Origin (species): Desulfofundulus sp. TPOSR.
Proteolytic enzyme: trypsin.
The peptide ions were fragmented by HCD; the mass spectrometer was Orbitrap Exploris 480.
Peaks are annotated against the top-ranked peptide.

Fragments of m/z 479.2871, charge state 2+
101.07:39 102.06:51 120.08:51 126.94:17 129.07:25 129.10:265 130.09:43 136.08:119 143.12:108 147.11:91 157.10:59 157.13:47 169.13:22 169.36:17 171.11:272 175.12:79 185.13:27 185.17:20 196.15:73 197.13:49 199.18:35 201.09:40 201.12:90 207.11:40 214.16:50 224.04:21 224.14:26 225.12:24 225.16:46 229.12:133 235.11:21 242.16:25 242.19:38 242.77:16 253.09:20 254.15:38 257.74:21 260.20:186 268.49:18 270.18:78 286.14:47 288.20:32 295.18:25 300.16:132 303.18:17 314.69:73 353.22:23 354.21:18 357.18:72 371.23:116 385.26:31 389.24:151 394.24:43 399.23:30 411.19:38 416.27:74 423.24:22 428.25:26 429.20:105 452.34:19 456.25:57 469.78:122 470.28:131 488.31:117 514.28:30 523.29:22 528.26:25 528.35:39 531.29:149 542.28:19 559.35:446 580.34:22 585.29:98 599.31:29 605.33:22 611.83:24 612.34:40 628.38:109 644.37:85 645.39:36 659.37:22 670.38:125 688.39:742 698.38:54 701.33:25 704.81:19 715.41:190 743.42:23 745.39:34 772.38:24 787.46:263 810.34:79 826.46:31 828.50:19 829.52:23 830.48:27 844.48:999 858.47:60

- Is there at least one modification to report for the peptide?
  None to report.

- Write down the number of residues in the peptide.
  Its length is 9 residues.

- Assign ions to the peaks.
  y1 +K = 147.11, y2 +L = 260.20, y3 +E = 389.24, y4 +V = 488.31, y5 +A = 559.35, y6 +E = 688.39, y7 +V = 787.46, y7²⁺ = 394.24, y8 +G = 844.48, b2 +LG = 171.11, b3 +V = 270.18, b4 +E = 399.23, b7 +AVE = 698.38, y1-H2O = 129.10, y1-NH3 = 130.09, y3-H2O = 371.23, y6-H2O = 670.38, y8-H2O = 826.46, a2 = 143.12, a3 = 242.19, p-H2O²⁺ = 470.28, internal GV = 157.10, internal EA = 201.09, internal VE-CO = 201.12, internal VE = 229.12, internal GVE = 286.14, internal VEA = 300.16, internal GVEA = 357.18, internal EAVE = 429.20, imm(E) = 102.06

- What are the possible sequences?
  LGVEAVELK
Conf.: very strong
Other contenders: none close

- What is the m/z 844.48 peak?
  The peak at m/z 844.48 belongs to y8, i.e. the last 8 residues (GVEAVELK), charge 1+.